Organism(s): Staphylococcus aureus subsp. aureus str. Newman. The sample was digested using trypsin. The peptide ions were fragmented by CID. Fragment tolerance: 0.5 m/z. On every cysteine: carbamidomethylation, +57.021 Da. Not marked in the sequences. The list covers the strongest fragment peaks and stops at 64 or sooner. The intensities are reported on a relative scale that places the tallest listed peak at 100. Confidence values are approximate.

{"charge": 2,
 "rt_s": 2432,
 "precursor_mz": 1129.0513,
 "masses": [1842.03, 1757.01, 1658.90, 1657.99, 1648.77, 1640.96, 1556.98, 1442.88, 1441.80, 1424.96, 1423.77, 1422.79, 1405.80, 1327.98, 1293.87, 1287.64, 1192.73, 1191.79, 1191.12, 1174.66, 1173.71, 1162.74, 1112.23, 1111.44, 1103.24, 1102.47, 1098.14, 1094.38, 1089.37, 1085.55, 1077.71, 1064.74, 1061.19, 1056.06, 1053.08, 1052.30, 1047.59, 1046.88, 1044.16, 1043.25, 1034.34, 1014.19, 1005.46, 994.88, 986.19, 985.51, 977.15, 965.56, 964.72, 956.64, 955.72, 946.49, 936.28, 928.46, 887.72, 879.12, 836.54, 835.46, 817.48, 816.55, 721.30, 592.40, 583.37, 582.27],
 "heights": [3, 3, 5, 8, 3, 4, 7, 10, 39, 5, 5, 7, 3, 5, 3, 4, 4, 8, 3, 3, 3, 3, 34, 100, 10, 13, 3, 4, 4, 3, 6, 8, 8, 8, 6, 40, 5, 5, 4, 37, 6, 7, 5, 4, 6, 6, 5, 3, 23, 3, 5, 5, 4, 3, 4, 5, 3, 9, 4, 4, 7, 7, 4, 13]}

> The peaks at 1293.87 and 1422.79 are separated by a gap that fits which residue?
The gap comes to 128.92. The residue that fits is glutamate (E), residue mass 129.04.

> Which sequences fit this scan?
- ETVGNVTDNK[+8.0142]NLENEGK[+8.0142]EDK[+8.0142], probability 99%

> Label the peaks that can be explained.
y5 at 592.40, y7 at 835.46, y9 at 1077.71, y10 at 1191.79, y11 at 1327.98, y12 at 1441.80, y13 at 1556.98, y14 at 1657.99, y15 at 1757.01, y15++ at 879.12, y16++ at 936.28, y18++ at 1014.19, y19++ at 1064.74, b8 at 816.55, b12 at 1293.87, b13 at 1422.79, b19++ at 1052.30, y7-H2O at 817.48, y8-H2O at 946.49, y10-H2O at 1173.71, y14-NH3 at 1640.96, b6-H2O at 582.27, b11-H2O at 1162.74, b13-NH3 at 1405.80, b15-NH3 at 1648.77, b17-NH3 at 1842.03, b19-H2O++ at 1043.25, y8 or y17++ at 964.72, y7 isotope at 836.54, y10 isotope at 1192.73, y12 isotope at 1442.88, y14 isotope at 1658.90

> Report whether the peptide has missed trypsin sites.
Count: 0.

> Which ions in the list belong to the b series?
b8, b12, b13 and b19.